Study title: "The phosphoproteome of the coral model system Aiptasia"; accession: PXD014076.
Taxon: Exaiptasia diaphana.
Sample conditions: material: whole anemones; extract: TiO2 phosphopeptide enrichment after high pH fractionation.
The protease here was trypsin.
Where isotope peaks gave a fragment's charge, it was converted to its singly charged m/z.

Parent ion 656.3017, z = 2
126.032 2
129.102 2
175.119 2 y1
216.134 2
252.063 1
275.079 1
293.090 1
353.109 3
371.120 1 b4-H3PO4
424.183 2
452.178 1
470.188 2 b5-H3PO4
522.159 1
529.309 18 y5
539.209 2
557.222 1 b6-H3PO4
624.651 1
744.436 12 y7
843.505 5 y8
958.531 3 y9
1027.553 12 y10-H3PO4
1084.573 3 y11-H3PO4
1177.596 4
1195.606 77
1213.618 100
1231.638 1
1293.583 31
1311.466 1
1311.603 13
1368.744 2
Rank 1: EGS[+79.9663]DVSKPSVAR 99%
PTMs: phosphorylation on S3
Elemental formula: C50H87N16O23P
Error: +1.6 ppm
Bond coverage: 5 of 11